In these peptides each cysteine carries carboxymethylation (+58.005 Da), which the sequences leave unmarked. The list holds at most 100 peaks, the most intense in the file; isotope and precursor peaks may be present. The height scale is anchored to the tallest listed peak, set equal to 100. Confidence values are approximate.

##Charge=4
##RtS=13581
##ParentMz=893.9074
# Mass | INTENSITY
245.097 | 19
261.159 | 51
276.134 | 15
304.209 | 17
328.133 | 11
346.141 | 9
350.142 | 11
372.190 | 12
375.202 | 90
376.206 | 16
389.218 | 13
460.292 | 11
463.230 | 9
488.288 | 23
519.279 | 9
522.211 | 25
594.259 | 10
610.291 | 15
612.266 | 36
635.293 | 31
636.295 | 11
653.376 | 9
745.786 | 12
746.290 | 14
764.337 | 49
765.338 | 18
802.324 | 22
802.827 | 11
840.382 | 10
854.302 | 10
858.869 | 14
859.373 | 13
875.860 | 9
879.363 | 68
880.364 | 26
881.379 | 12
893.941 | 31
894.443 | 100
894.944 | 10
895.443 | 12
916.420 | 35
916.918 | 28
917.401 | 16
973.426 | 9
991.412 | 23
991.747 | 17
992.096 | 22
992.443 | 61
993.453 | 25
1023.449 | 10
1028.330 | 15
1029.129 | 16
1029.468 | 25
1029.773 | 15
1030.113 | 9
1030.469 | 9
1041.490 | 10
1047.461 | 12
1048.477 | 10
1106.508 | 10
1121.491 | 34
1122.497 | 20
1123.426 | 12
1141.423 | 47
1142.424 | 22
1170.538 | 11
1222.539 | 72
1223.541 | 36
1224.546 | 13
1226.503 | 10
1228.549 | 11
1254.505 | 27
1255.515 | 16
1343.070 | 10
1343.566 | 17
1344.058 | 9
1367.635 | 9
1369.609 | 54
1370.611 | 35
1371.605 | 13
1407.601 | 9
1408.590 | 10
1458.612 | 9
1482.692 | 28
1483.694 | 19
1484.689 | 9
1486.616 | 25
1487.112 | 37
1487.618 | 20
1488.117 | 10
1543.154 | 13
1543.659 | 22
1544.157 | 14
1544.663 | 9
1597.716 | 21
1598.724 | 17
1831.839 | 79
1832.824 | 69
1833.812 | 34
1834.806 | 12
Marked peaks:
ion	m/z
internal-FI	261.159
internal-QF	276.134
b3	375.202
b3 isotope	376.206
internal-QFI	389.218
a4	460.292
internal-LPHD	463.230
b4	488.288
y3	522.211
y4	635.293
y4 isotope	636.295
y5	764.337
y5 isotope	765.338
y6	879.363
y6 isotope	880.364
y14²⁺	916.420
y14²⁺ isotope	916.918
y24³⁺	991.412
y24³⁺ isotope	991.747
y7	992.443
y7 isotope	993.453
y25³⁺	1029.129
y25³⁺ isotope	1029.468
y16²⁺	1041.490
y8	1121.491
y8 isotope	1122.497
y18²⁺	1170.538
y9	1222.539
y9 isotope	1223.541
y9 2nd isotope	1224.546
y21²⁺	1343.070
y21²⁺ isotope	1343.566
y21²⁺ 2nd isotope	1344.058
y10	1369.609
y10 isotope	1370.611
y10 2nd isotope	1371.605
y22²⁺	1407.601
y11	1482.692
y11 isotope	1483.694
y11 2nd isotope	1484.689
y24²⁺	1486.616
y24²⁺ isotope	1487.112
y24²⁺ 2nd isotope	1487.618
y24²⁺ 3rd isotope	1488.117
y25²⁺	1543.154
y25²⁺ isotope	1543.659
y25²⁺ 2nd isotope	1544.157
y25²⁺ 3rd isotope	1544.663
y12	1597.716
y12 isotope	1598.724
y14	1831.839
Potential peptides: {"VQFILGTEDDDEEHLPHDLFTELDEICWR": "possible, 50%", "VQFILGTEDDDEEHIPHDLFTELDEICWR": "possible, 50%"}
The sequence fits with Ile and with Leu.

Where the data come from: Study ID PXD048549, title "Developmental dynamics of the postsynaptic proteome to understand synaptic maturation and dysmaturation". Species in the dataset: Callithrix jacchus and Mus musculus. Postsynaptic density purified by differential and sucrose gradient centrifugation; reduction, carboxymethylation, desalting, trypsin digestion; nano-LC C18 250 min gradient on Q Exactive HF-X, positive mode, top-10 data-dependent acquisition, label-free quantification. Sample details: health: normal; time: adult; extract: postsynaptic density fraction. The proteins underwent trypsin digestion. How were the spectra acquired? On Q Exactive HF-X, using HCD.